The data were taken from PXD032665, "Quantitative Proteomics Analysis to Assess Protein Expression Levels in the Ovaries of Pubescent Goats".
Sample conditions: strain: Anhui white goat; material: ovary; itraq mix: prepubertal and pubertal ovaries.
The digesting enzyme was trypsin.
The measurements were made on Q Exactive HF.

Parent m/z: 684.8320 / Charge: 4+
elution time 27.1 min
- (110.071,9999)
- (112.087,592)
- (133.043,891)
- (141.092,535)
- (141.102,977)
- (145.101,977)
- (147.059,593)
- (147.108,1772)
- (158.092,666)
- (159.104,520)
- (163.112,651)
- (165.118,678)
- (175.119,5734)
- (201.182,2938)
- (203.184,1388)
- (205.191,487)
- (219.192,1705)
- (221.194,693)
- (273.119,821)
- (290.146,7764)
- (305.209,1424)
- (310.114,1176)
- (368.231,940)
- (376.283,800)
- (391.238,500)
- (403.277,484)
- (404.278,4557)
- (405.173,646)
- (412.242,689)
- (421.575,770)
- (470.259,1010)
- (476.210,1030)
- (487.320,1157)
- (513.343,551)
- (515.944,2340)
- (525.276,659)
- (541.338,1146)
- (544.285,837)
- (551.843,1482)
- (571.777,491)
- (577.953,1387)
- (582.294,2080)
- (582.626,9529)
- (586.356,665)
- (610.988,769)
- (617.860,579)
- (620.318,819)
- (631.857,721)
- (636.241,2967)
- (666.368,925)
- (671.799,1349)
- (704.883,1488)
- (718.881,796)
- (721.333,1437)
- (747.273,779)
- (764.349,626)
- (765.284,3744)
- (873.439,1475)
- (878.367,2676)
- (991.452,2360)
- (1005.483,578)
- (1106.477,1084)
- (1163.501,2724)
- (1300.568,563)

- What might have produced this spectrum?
  * [+304.2054]-VHK[+304.2054]EC[+57.0215]C[+71.0371]HGDLLEC[+57.0215]ADDR | 90%

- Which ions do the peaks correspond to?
  110.07 = immonium H; 582.63 = b9 3+; 290.15 = y2; 175.12 = y1; 404.28 = b1; 765.28 = y6; 636.24 = y5; 1163.50 = y10; 878.37 = y7; 991.45 = y8; 551.84 = b4 2+; 873.44 = b9 2+; 310.11 = y5-NH3 2+; 487.32 = b3 2+; 541.34 = b2; 1106.48 = y9; 476.21 = y4; 368.23 = b4 3+; 133.04 = immonium C(cam); 544.29 = b8 3+; 273.12 = y2-NH3; 620.32 = b10 3+; 376.28 = a1; 718.88 = b6 2+; 747.27 = y6-H2O; 421.58 = b5 3+; 631.86 = b5 2+; 158.09 = y1-NH3; 525.28 = b7 3+; 405.17 = y3; 112.09 = immonium R-NH3; 1300.57 = y11; 513.34 = a2